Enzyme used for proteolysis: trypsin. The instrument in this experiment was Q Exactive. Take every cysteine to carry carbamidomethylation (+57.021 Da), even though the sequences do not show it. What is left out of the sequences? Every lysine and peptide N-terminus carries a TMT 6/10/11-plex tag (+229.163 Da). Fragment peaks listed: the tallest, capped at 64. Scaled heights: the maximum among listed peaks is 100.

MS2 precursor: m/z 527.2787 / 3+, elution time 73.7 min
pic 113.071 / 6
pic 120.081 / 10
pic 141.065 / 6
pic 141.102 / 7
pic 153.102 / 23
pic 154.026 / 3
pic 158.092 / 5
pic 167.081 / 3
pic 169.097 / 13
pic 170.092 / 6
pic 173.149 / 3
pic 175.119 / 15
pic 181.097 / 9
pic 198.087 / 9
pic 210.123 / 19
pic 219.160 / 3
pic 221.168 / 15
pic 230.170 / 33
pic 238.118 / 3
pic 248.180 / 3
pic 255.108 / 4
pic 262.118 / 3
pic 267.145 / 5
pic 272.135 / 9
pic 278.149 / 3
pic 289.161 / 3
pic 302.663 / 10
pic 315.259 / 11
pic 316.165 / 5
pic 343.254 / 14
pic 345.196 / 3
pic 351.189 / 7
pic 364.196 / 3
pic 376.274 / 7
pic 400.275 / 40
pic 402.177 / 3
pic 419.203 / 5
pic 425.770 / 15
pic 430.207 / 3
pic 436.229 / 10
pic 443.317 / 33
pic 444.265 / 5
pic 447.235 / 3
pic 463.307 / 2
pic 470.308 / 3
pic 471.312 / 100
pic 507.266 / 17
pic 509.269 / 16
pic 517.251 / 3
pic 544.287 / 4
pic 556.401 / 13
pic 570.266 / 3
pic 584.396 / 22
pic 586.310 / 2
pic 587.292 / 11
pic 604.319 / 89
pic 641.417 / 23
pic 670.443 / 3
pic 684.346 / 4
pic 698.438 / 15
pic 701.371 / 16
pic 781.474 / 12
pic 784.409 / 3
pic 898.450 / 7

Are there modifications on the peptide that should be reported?
Yes. Modification entry: phosphorylation on T7.

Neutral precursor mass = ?
From (m/z − 1.00728) × 3 we get 1578.814 Da.

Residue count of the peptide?
Residues: 13.

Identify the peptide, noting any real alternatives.
IGAIGGT(+79.97)PPAFNR (0.99)

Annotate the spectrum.
471.312 -> b3, 604.319 -> y5, 400.275 -> b2, 443.317 -> a3, 230.170 -> tag ion, 641.417 -> b5, 584.396 -> b4, 507.266 -> y4, 701.371 -> y6, 175.119 -> y1, 698.438 -> b6, 343.254 -> b1, 169.097 -> internal-PA, 556.401 -> a4, 781.474 -> b7-H3PO4, 315.259 -> a1, 587.292 -> y5-NH3, 436.229 -> y3, 120.081 -> immonium F, 302.663 -> y5++, 272.135 -> y2-NH3, 141.102 -> internal-PA-CO, 351.189 -> y6++, 898.450 -> y9-H3PO4, 419.203 -> y3-NH3, 316.165 -> internal-PAF, 158.092 -> y1-NH3, 684.346 -> y6-NH3, 670.443 -> a6, 430.207 -> internal-PAFN, 289.161 -> y2, 784.409 -> y7-H3PO4, 262.118 -> internal-FN

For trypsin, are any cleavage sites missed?
No site was missed.